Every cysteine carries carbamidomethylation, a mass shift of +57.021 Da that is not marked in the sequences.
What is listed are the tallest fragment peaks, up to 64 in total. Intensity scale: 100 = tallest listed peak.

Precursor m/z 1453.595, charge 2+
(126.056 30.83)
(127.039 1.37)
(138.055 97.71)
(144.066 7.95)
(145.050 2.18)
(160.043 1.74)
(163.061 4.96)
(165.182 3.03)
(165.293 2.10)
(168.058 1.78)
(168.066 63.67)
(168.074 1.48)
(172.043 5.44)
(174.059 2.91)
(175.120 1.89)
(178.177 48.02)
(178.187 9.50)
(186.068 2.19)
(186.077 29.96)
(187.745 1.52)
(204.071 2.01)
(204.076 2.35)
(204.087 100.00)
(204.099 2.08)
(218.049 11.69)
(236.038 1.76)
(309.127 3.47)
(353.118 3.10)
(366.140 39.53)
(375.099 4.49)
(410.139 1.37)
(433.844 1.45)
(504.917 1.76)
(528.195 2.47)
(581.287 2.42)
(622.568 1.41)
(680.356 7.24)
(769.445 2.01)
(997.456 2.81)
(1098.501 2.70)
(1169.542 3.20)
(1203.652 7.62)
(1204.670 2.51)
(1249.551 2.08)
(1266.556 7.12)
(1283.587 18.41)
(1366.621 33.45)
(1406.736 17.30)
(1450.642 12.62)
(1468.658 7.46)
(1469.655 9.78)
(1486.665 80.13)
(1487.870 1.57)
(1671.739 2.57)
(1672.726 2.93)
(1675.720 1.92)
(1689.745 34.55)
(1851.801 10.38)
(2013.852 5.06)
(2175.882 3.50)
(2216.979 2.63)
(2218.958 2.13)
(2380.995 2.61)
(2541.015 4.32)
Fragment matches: 175.120 y1 | 581.287 y4 | 680.356 y5 | 997.456 y8 | 1098.501 y9 | 1169.542 y10 | 168.074 b2-18 | 138.055 HexNAc fragment | 144.066 HexNAc fragment | 168.066 HexNAc-2H2O | 186.077 HexNAc-H2O | 204.087 HexNAc | 366.140 HexHexNAc | 528.195 Hex2HexNAc | 1283.587 Y0 | 1486.665 Y1 | 1689.745 Y2 | 1851.801 Y3 | 2013.852 Y4 | 2175.882 Y5
Peptide matches: {"N(+1622.58)ATGMEVGWYR": "good, 90%"}
Calculated mass: 2905.1581 Da
Bond coverage: 6 of 10
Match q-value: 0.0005
Residues the ladder does not order: G4-E6, G8-Y10

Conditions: The study develops StrucGP, an algorithm for interpreting site-specific N-glycan structures on intact glycopeptides from tandem mass spectra. Intact glycopeptides from mouse brain, Drosophila cells and a mixture of four standard glycoproteins were analysed, using different combinations of desalting and enrichment columns and exoglycosidase digestions (sialidase, fucosidase, hexosaminidase, galactosidase) to validate the structure assignments. Sample conditions: organism: Mus musculus; material: brain; treatment: fucosidase. The digestion used trypsin. Instrument and fragmentation method: Orbitrap Fusion Lumos, HCD.